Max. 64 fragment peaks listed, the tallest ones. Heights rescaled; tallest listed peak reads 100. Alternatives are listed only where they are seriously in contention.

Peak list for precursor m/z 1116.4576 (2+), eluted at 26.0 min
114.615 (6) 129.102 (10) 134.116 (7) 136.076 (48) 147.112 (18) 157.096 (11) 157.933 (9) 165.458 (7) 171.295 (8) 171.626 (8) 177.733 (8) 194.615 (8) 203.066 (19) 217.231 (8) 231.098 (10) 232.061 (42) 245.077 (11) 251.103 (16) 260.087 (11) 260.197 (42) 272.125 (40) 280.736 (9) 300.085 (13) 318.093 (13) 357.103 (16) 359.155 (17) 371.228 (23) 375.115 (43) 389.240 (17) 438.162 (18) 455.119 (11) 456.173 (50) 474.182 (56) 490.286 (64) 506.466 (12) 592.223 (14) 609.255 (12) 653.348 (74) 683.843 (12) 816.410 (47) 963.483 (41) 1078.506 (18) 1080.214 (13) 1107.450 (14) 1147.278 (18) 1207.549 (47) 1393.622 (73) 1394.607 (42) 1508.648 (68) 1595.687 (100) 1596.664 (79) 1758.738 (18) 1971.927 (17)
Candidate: VGDSDYSDGEEDFYYTEIK - 99%
Monoisotopic mass: 2230.9066 Da
Backbone bonds with an ion: 16 of 18
Precursor neutral mass: 2230.901 Da
Residues whose order the peaks leave open: V1-G2, G9-E10
Annotated peaks: [(129.102, "a2"), (136.076, "Y immonium"), (147.112, "y1"), (157.096, "b2"), (203.066, "internal DS"), (231.098, "internal TE"), (245.077, "internal ED"), (251.103, "internal YS"), (260.087, "internal GDS"), (260.197, "y2"), (272.125, "b3"), (300.085, "internal DSD-H2O"), (318.093, "internal DSD"), (359.155, "b4"), (371.228, "y3-H2O"), (375.115, "internal GDSD"), (389.240, "y3"), (456.173, "b5-H2O"), (474.182, "b5"), (490.286, "y4"), (653.348, "y5"), (816.410, "y6"), (963.483, "y7"), (1078.506, "y8"), (1107.450, "parent-H2O++"), (1207.549, "y9"), (1393.622, "y11"), (1508.648, "y12"), (1595.687, "y13"), (1758.738, "y14")]

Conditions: Origin (species): Homo sapiens. The protein sample was treated with trypsin for digestion. Fragmentation | HCD.